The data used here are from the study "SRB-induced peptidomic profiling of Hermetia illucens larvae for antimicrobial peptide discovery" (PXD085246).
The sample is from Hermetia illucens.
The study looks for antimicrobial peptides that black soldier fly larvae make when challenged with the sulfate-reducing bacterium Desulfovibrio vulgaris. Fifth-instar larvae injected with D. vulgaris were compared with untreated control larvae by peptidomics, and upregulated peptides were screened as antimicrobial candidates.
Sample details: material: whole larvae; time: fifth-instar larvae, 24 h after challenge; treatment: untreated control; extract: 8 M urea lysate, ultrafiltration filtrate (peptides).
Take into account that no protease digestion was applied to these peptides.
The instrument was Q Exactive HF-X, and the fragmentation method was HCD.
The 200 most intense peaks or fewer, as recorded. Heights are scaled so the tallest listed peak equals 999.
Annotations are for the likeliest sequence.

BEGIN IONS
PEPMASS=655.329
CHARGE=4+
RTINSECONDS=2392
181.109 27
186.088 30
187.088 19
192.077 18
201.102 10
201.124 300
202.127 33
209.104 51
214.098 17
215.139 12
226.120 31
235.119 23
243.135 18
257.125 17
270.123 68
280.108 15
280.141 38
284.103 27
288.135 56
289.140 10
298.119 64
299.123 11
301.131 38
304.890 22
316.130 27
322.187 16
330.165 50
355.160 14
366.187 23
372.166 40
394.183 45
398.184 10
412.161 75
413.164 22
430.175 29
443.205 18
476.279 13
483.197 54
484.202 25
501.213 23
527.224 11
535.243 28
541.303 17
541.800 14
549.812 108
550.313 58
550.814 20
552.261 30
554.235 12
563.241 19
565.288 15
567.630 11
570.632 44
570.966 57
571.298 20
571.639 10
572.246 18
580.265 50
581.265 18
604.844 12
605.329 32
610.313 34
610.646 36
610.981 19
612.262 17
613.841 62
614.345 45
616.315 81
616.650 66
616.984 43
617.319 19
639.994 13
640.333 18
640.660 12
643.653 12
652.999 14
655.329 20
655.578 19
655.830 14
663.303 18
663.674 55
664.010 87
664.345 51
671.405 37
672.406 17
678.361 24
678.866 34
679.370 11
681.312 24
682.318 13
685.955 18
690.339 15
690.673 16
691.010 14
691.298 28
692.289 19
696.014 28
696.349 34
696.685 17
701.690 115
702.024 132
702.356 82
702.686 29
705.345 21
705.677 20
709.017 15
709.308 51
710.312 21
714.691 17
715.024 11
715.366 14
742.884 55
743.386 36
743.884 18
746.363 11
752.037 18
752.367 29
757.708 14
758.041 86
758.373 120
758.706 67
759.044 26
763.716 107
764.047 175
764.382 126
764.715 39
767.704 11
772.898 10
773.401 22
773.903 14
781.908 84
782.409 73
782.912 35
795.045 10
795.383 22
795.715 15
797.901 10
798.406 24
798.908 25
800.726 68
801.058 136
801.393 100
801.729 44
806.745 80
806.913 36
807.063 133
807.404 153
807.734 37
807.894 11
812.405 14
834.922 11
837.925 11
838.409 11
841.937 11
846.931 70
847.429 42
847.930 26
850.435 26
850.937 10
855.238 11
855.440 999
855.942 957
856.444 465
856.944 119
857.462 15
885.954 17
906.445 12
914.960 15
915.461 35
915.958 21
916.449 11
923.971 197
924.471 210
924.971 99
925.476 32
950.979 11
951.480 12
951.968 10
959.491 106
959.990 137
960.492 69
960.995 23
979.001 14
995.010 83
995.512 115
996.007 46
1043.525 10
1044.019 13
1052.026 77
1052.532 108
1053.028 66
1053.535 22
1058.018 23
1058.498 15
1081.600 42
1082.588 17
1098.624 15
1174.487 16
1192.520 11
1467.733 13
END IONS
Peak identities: y2 +RF = 322.187; y9 = 1098.624; y9^2 = 549.812; y10^2 +Q = 613.841; y11^2 +E = 678.361; y12^2 +E = 742.884; y13^2 +Q = 806.913; y14^2 +P = 855.440; y14^3 = 570.632; y15^2 +H = 923.971; y15^3 = 616.315; y16^2 +A = 959.491; y16^3 = 639.994; y17^2 +A = 995.010; y17^3 = 663.674; y18^2 +N = 1052.026; y18^3 = 701.690; y19^3 +W = 763.716; b2 +SL = 201.124; b3 +E = 330.165; y5-17 = 671.405; y9-17 = 1081.600; y9-17^2 = 541.303; y10-17^2 = 605.329; y12-17 = 1467.733; y13-18^2 = 797.901; y13-17^2 = 798.406; y14-17^2 = 846.931; y15-18^2 = 914.960; y15-17^2 = 915.461; y16-17^2 = 950.979; y18-17^2 = 1043.525; p^4 = 655.329; AH-28 internal = 181.109; NA internal = 186.088; AH internal = 209.104; LE-28 internal = 215.139; PQ internal = 226.120; HP internal = 235.119; LE internal = 243.135; NAA internal = 257.125; AAH internal = 280.141; EW-28 internal = 288.135; EW-18 internal = 298.119; WN internal = 301.131; EW internal = 316.130; PQE internal = 355.160; WNA internal = 372.166; NAAH internal = 394.183; EWN-18 internal = 412.161; EWN internal = 430.175; WNAA internal = 443.205; PQEE internal = 484.202; EWNA internal = 501.213; PQEEQ internal = 612.262; b2 iso1 = 202.127; EW-28 internal iso1 = 289.140; EW-18 internal iso1 = 299.123; EWN-18 internal iso1 = 413.164; y9^2 iso1 = 550.313; y9^2 iso2 = 550.814; y14^3 iso1 = 570.966; y14^3 iso2 = 571.298; y10^2 iso1 = 614.345; y15^3 iso1 = 616.650; y15^3 iso2 = 616.984; y15^3 iso3 = 617.319; y16^3 iso1 = 640.333; p^4 iso1 = 655.578; p^4 iso2 = 655.830; y17^3 iso1 = 664.010; y17^3 iso2 = 664.345; y5-17 iso1 = 672.406; y11^2 iso1 = 678.866; y11^2 iso2 = 679.370; y18^3 iso1 = 702.024; y18^3 iso2 = 702.356; y18^3 iso3 = 702.686; y12^2 iso1 = 743.386; y12^2 iso2 = 743.884; y19^3 iso1 = 764.047; y19^3 iso2 = 764.382; y19^3 iso3 = 764.715; y13-17^2 iso1 = 798.908; y14-17^2 iso1 = 847.429; y14-17^2 iso2 = 847.930; y14^2 iso1 = 855.942; y14^2 iso2 = 856.444; y14^2 iso3 = 856.944; y15-17^2 iso1 = 915.958; y15^2 iso1 = 924.471; y15^2 iso2 = 924.971; y15^2 iso3 = 925.476; y16-17^2 iso1 = 951.480; y16^2 iso1 = 959.990; y16^2 iso2 = 960.492; y16^2 iso3 = 960.995; y17^2 iso1 = 995.512; y17^2 iso2 = 996.007; y18-17^2 iso1 = 1044.019; y18^2 iso1 = 1052.532; y18^2 iso2 = 1053.028; y18^2 iso3 = 1053.535
Call: SLEWNAAHPQEEQPQGQPIRRF - almost certain
Modified residues: none | Elemental formula: C115H172N36O35 | Calculated monoisotopic mass: 2617.2786 Da | Source protein: Uncharacterized protein (HERILL_LOCUS5467, A0A7R8ULW8) | Protein positions: 105-126 | Organism: Hermetia illucens | Precursor neutral mass: 2617.287 Da